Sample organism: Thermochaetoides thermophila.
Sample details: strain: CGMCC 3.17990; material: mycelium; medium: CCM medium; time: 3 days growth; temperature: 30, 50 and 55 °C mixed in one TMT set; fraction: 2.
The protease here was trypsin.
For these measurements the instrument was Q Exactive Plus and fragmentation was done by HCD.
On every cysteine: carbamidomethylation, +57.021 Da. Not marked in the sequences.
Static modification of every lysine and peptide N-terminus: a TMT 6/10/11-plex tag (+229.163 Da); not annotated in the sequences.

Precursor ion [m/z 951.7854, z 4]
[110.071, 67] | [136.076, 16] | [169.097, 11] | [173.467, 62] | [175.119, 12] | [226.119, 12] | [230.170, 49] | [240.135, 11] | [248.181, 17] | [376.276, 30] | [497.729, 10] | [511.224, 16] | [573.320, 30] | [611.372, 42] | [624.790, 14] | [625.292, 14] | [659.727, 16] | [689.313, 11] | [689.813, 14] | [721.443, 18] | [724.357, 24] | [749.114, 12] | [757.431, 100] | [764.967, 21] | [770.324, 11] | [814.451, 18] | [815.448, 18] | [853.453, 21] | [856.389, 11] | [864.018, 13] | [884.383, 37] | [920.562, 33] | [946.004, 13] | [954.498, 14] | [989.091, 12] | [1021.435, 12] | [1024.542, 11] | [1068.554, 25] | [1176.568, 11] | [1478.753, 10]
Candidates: {"GTNAPPPKPPLPTLHLATPM(ox)GSTVTPQEQPVR": "probable, 90%"}
Elemental formula: C164[13C]8H281N43[15N]2O49S
Mass error: +8.3 ppm
Share of listed intensity explained: 38%
Bonds covered: 9 of 31
Organism: Chaetomium thermophilum
Precursor neutral mass: 3803.112 Da
Residues the ladder does not order: G1-A4, P5-K8, P9-L11, P12-T13, L16-V24, P26-V31
Fragment assignments:
y1: 175.119
y7: 853.453
y8: 954.498
b4: 573.320
b8++: 611.372
b11++: 764.967
b13++: 864.018
b14++: 920.562
b15++: 989.091
b15+++: 659.727
y14-CH4SO: 1478.753
immonium H: 110.071
whole tag: 230.170